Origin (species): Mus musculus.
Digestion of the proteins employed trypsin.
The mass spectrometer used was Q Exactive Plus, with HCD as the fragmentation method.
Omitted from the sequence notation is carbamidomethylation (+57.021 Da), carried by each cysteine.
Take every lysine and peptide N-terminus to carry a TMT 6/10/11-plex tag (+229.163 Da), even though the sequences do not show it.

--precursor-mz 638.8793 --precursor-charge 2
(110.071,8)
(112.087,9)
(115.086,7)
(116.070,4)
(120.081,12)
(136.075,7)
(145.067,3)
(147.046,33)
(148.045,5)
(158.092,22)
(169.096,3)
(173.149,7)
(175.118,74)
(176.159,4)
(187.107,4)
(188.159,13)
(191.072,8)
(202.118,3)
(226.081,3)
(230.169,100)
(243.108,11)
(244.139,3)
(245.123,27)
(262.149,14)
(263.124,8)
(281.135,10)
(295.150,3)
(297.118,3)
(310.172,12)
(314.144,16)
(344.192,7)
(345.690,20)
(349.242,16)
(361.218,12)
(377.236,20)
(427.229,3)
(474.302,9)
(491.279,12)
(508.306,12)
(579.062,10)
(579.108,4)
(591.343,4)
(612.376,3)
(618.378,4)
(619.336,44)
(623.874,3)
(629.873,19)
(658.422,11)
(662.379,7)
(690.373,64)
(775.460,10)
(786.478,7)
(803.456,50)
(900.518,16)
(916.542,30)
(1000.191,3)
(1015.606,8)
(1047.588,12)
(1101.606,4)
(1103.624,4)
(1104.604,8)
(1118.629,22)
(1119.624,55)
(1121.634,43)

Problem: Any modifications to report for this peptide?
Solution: None.

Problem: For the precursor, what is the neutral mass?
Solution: 1275.744 Da, which is the difference m/z − 1.00728 multiplied by 2.

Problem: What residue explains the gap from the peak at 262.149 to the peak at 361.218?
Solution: Observed difference: 99.069. Matching residue: valine (V). Residue mass: 99.068.

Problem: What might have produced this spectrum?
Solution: FNQAILVSR
Match probability: 0.99

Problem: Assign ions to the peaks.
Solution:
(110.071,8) unknown
(112.087,9) immonium R-NH3
(115.086,7) unknown
(116.070,4) unknown
(120.081,12) immonium F
(136.075,7) unknown
(145.067,3) unknown
(147.046,33) unknown
(148.045,5) unknown
(158.092,22) y1-NH3
(169.096,3) int. VS-H2O
(173.149,7) unknown
(175.118,74) y1
(176.159,4) unknown
(187.107,4) int. VS
(188.159,13) unknown
(191.072,8) unknown
(202.118,3) unknown
(226.081,3) unknown
(230.169,100) cleaved tag
(243.108,11) int. NQ
(244.139,3) y2-H2O
(245.123,27) y2-NH3
(262.149,14) y2
(263.124,8) unknown
(281.135,10) unknown
(295.150,3) unknown
(297.118,3) unknown
(310.172,12) unknown
(314.144,16) int. NQA
(344.192,7) y3-NH3
(345.690,20) unknown
(349.242,16) a1
(361.218,12) y3
(377.236,20) b1
(427.229,3) int. NQAI
(474.302,9) y4
(491.279,12) b2
(508.306,12) unknown
(579.062,10) unknown
(579.108,4) unknown
(591.343,4) a3
(612.376,3) unknown
(618.378,4) unknown
(619.336,44) b3
(623.874,3) unknown
(629.873,19) precursor-H2O++
(658.422,11) y6
(662.379,7) a4
(690.373,64) b4
(775.460,10) a5
(786.478,7) y7
(803.456,50) b5
(900.518,16) y8
(916.542,30) b6
(1000.191,3) unknown
(1015.606,8) b7
(1047.588,12) unknown
(1101.606,4) unknown
(1103.624,4) unknown
(1104.604,8) unknown
(1118.629,22) unknown
(1119.624,55) unknown
(1121.634,43) unknown

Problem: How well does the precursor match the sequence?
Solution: theoretical_mz=638.8824; error=-4.8 ppm.

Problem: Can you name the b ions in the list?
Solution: b1, b2, b3, b4, b5, b6 and b7.

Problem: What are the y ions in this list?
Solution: y1, y2, y3, y4, y6, y7 and y8.